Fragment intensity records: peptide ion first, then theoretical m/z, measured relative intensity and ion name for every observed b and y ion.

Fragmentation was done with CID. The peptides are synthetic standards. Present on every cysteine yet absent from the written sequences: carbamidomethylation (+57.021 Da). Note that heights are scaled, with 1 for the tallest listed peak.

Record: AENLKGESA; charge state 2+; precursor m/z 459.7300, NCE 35
m/z=177.087 | intensity=0.20 | id=y2+
m/z=201.087 | intensity=0.38 | id=b2+
m/z=246.127 | intensity=0.01 | id=y5++
m/z=306.130 | intensity=0.01 | id=y3+
m/z=307.169 | intensity=0.01 | id=b6++
m/z=315.130 | intensity=0.12 | id=b3+
m/z=359.690 | intensity=0.06 | id=y7++
m/z=363.151 | intensity=0.09 | id=y4+
m/z=371.690 | intensity=0.04 | id=b7++
m/z=415.206 | intensity=0.42 | id=b8++
m/z=424.211 | intensity=0.11 | id=y8++
m/z=428.214 | intensity=0.32 | id=b4+
m/z=491.246 | intensity=0.27 | id=y5+
m/z=556.309 | intensity=0.11 | id=b5+
m/z=604.330 | intensity=0.15 | id=y6+
m/z=613.330 | intensity=0.01 | id=b6+
m/z=718.373 | intensity=1.00 | id=y7+
m/z=742.373 | intensity=0.37 | id=b7+
m/z=829.405 | intensity=0.11 | id=b8+
m/z=847.416 | intensity=0.02 | id=y8+

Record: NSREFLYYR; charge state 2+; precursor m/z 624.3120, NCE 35
m/z=175.119 | intensity=0.04 | id=y1+
m/z=202.082 | intensity=0.04 | id=b2+
m/z=244.117 | intensity=0.03 | id=b4++
m/z=338.182 | intensity=0.27 | id=y2+
m/z=358.183 | intensity=0.16 | id=b3+
m/z=374.193 | intensity=0.03 | id=b6++
m/z=381.203 | intensity=0.02 | id=y5++
m/z=445.724 | intensity=0.02 | id=y6++
m/z=455.725 | intensity=0.04 | id=b7++
m/z=487.226 | intensity=0.23 | id=b4+
m/z=501.246 | intensity=0.58 | id=y3+
m/z=523.775 | intensity=0.23 | id=y7++
m/z=537.256 | intensity=0.07 | id=b8++
m/z=567.291 | intensity=0.28 | id=y8++
m/z=614.330 | intensity=0.59 | id=y4+
m/z=634.294 | intensity=0.12 | id=b5+
m/z=747.378 | intensity=0.59 | id=b6+
m/z=761.398 | intensity=0.85 | id=y5+
m/z=890.441 | intensity=0.79 | id=y6+
m/z=910.442 | intensity=1.00 | id=b7+
m/z=1046.542 | intensity=0.15 | id=y7+
m/z=1073.505 | intensity=0.80 | id=b8+
m/z=1133.574 | intensity=0.01 | id=y8+

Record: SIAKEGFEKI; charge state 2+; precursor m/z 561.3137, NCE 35
m/z=201.123 | intensity=0.25 | id=b2+
m/z=260.197 | intensity=0.25 | id=y2+
m/z=265.153 | intensity=0.01 | id=b5++
m/z=272.160 | intensity=0.08 | id=b3+
m/z=297.168 | intensity=0.03 | id=y5++
m/z=361.690 | intensity=0.01 | id=y6++
m/z=367.198 | intensity=0.03 | id=b7++
m/z=389.239 | intensity=0.08 | id=y3+
m/z=400.255 | intensity=0.06 | id=b4+
m/z=425.737 | intensity=0.09 | id=y7++
m/z=461.256 | intensity=1.00 | id=y8++
m/z=495.766 | intensity=0.35 | id=b9++
m/z=517.798 | intensity=0.13 | id=y9++
m/z=529.298 | intensity=0.32 | id=b5+
m/z=536.308 | intensity=0.05 | id=y4+
m/z=586.320 | intensity=0.05 | id=b6+
m/z=593.329 | intensity=0.25 | id=y5+
m/z=722.372 | intensity=0.34 | id=y6+
m/z=733.388 | intensity=0.13 | id=b7+
m/z=850.467 | intensity=0.26 | id=y7+
m/z=862.430 | intensity=0.69 | id=b8+
m/z=921.504 | intensity=0.82 | id=y8+
m/z=990.525 | intensity=0.24 | id=b9+

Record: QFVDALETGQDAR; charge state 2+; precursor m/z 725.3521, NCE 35
m/z=246.156 | intensity=0.12 | id=y2+
m/z=276.134 | intensity=0.08 | id=b2+
m/z=324.159 | intensity=0.01 | id=y6++
m/z=361.183 | intensity=0.09 | id=y3+
m/z=375.203 | intensity=0.11 | id=b3+
m/z=445.222 | intensity=0.02 | id=y8++
m/z=480.741 | intensity=0.01 | id=y9++
m/z=489.242 | intensity=0.09 | id=y4+
m/z=490.230 | intensity=0.05 | id=b4+
m/z=538.254 | intensity=0.03 | id=y10++
m/z=546.263 | intensity=0.53 | id=y5+
m/z=561.267 | intensity=0.08 | id=b5+
m/z=587.789 | intensity=0.07 | id=y11++
m/z=647.311 | intensity=0.79 | id=y6+
m/z=661.323 | intensity=0.02 | id=y12++
m/z=674.351 | intensity=0.16 | id=b6+
m/z=776.353 | intensity=1.00 | id=y7+
m/z=803.393 | intensity=0.17 | id=b7+
m/z=889.437 | intensity=0.51 | id=y8+
m/z=904.441 | intensity=0.14 | id=b8+
m/z=960.474 | intensity=0.22 | id=y9+
m/z=961.463 | intensity=0.07 | id=b9+
m/z=1075.501 | intensity=0.41 | id=y10+
m/z=1089.521 | intensity=0.04 | id=b10+
m/z=1174.570 | intensity=0.23 | id=y11+
m/z=1204.548 | intensity=0.11 | id=b11+
m/z=1275.585 | intensity=0.05 | id=b12+
m/z=1321.638 | intensity=0.01 | id=y12+

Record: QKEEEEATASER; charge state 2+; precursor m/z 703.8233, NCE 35
m/z=257.161 | intensity=0.03 | id=b2+
m/z=304.162 | intensity=0.05 | id=y2+
m/z=386.203 | intensity=0.11 | id=b3+
m/z=387.169 | intensity=0.02 | id=b6++
m/z=391.194 | intensity=0.35 | id=y3+
m/z=422.688 | intensity=0.01 | id=b7++
m/z=446.704 | intensity=0.01 | id=y8++
m/z=462.231 | intensity=0.41 | id=y4+
m/z=508.730 | intensity=0.01 | id=b9++
m/z=511.225 | intensity=0.01 | id=y9++
m/z=515.246 | intensity=0.07 | id=b4+
m/z=552.246 | intensity=0.01 | id=b10++
m/z=563.278 | intensity=0.52 | id=y5+
m/z=575.747 | intensity=0.03 | id=y10++
m/z=616.768 | intensity=0.01 | id=b11++
m/z=634.315 | intensity=0.71 | id=y6+
m/z=639.794 | intensity=0.23 | id=y11++
m/z=644.289 | intensity=0.12 | id=b5+
m/z=763.358 | intensity=0.70 | id=y7+
m/z=773.331 | intensity=0.06 | id=b6+
m/z=844.368 | intensity=0.05 | id=b7+
m/z=892.401 | intensity=0.57 | id=y8+
m/z=945.416 | intensity=0.06 | id=b8+
m/z=1016.453 | intensity=0.07 | id=b9+
m/z=1021.443 | intensity=0.49 | id=y9+
m/z=1103.485 | intensity=0.02 | id=b10+
m/z=1150.486 | intensity=1.00 | id=y10+
m/z=1232.528 | intensity=0.07 | id=b11+
m/z=1278.581 | intensity=0.01 | id=y11+

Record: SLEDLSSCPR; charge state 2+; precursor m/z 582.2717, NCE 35
m/z=175.119 | intensity=0.02 | id=y1+
m/z=201.123 | intensity=0.14 | id=b2+
m/z=272.172 | intensity=0.31 | id=y2+
m/z=303.637 | intensity=0.01 | id=y5++
m/z=330.166 | intensity=0.08 | id=b3+
m/z=360.179 | intensity=0.01 | id=y6++
m/z=432.202 | intensity=0.34 | id=y3+
m/z=445.193 | intensity=0.13 | id=b4+
m/z=482.214 | intensity=0.23 | id=y8++
m/z=519.234 | intensity=0.49 | id=y4+
m/z=538.756 | intensity=0.02 | id=y9++
m/z=558.277 | intensity=0.51 | id=b5+
m/z=606.266 | intensity=1.00 | id=y5+
m/z=645.309 | intensity=0.23 | id=b6+
m/z=719.350 | intensity=0.17 | id=y6+
m/z=732.341 | intensity=0.10 | id=b7+
m/z=834.377 | intensity=0.34 | id=y7+
m/z=892.372 | intensity=0.20 | id=b8+
m/z=963.420 | intensity=0.40 | id=y8+
m/z=989.424 | intensity=0.01 | id=b9+
m/z=1076.504 | intensity=0.01 | id=y9+

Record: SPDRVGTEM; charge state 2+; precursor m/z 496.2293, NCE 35
m/z=150.058 | intensity=0.15 | id=y1+
m/z=185.092 | intensity=0.07 | id=b2+
m/z=228.614 | intensity=0.01 | id=b4++
m/z=278.148 | intensity=0.01 | id=b5++
m/z=279.101 | intensity=0.14 | id=y2+
m/z=300.119 | intensity=0.06 | id=b3+
m/z=357.182 | intensity=0.08 | id=b7++
m/z=380.149 | intensity=0.10 | id=y3+
m/z=404.187 | intensity=0.17 | id=y7++
m/z=421.704 | intensity=1.00 | id=b8++
m/z=437.170 | intensity=0.15 | id=y4+
m/z=452.713 | intensity=0.52 | id=y8++
m/z=456.220 | intensity=0.38 | id=b4+
m/z=536.238 | intensity=0.19 | id=y5+
m/z=555.289 | intensity=0.49 | id=b5+
m/z=612.310 | intensity=0.25 | id=b6+
m/z=692.340 | intensity=0.10 | id=y6+
m/z=713.358 | intensity=0.52 | id=b7+
m/z=807.367 | intensity=0.30 | id=y7+
m/z=842.400 | intensity=0.78 | id=b8+
m/z=904.419 | intensity=0.02 | id=y8+

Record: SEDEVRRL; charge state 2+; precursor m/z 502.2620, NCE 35
m/z=217.082 | intensity=0.11 | id=b2+
m/z=272.190 | intensity=0.38 | id=y4++
m/z=288.203 | intensity=0.08 | id=y2+
m/z=332.109 | intensity=0.05 | id=b3+
m/z=336.711 | intensity=1.00 | id=y5++
m/z=358.664 | intensity=0.01 | id=b6++
m/z=394.225 | intensity=0.94 | id=y6++
m/z=436.715 | intensity=0.33 | id=b7++
m/z=444.304 | intensity=0.01 | id=y3+
m/z=458.746 | intensity=0.03 | id=y7++
m/z=461.151 | intensity=0.05 | id=b4+
m/z=543.373 | intensity=0.04 | id=y4+
m/z=560.220 | intensity=0.01 | id=b5+
m/z=672.415 | intensity=0.01 | id=y5+
m/z=716.321 | intensity=0.08 | id=b6+
m/z=787.442 | intensity=0.01 | id=y6+
m/z=872.422 | intensity=0.01 | id=b7+
m/z=916.485 | intensity=0.01 | id=y7+